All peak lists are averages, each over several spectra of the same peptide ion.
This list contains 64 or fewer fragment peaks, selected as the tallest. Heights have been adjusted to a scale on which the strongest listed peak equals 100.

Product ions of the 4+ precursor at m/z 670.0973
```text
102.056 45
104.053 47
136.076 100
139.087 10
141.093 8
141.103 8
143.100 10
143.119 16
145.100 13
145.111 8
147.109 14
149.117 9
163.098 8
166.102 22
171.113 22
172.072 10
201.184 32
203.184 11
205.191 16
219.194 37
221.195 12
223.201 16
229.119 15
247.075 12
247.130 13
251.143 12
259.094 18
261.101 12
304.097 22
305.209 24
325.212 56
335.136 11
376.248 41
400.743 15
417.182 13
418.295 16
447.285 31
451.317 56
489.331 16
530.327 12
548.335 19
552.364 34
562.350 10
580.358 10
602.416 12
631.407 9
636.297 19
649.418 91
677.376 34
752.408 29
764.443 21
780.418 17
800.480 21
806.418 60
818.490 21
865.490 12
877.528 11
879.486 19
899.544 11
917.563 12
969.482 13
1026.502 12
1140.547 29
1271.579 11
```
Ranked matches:
* [iTRAQ8plex]-AATEEYGNMIDMGILDPTK[iTRAQ8plex] [0.99]
Modified residues: an iTRAQ 8-plex tag on the N-terminus and an iTRAQ 8-plex tag on K19; Chemical formula: C102[13C]14H189N27[15N]2O38S2; Monoisotopic mass: 2676.3600 Da; Backbone bonds with an ion: 14 of 18; Source protein: Chaperonin GroEL (groEL, P0A6F5); Protein positions: 480-498; Order taken from the database: I10-I14
Interpreted peaks:
```text
102.056 45 "imm(E)"
104.053 47 "imm(M)"
136.076 100 "imm(Y)"
139.087 10 "none"
141.093 8 "none"
141.103 8 "none"
143.100 10 "none"
143.119 16 "GI-CO internal"
145.100 13 "none"
145.111 8 "none"
147.109 14 "none"
149.117 9 "none"
163.098 8 "none"
166.102 22 "none"
171.113 22 "GI internal"
172.072 10 "GN internal"
201.184 32 "none"
203.184 11 "none"
205.191 16 "none"
219.194 37 "none"
221.195 12 "none"
223.201 16 "none"
229.119 15 "ID internal"
247.075 12 "DM internal"
247.130 13 "none"
251.143 12 "none"
259.094 18 "EE internal"
261.101 12 "none"
304.097 22 "DMG internal"
305.209 24 "tag ion"
325.212 56 "y3 2+"
335.136 11 "YGN internal"
376.248 41 "b1"
400.743 15 "none"
417.182 13 "IDMG internal"
418.295 16 "none"
447.285 31 "b2"
451.317 56 "y1"
489.331 16 "none"
530.327 12 "b3-H2O"
548.335 19 "b3"
552.364 34 "y2"
562.350 10 "none"
580.358 10 "none"
602.416 12 "none"
631.407 9 "y3-H2O"
636.297 19 "none"
649.418 91 "y3"
677.376 34 "b4"
752.408 29 "none"
764.443 21 "y4"
780.418 17 "none"
800.480 21 "none"
806.418 60 "b5"
818.490 21 "none"
865.490 12 "none"
877.528 11 "y5"
879.486 19 "none"
899.544 11 "none"
917.563 12 "none"
969.482 13 "b6"
1026.502 12 "b7"
1140.547 29 "b8"
1271.579 11 "b9"
```

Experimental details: The material is from Escherichia coli. Fragmentation: HCD.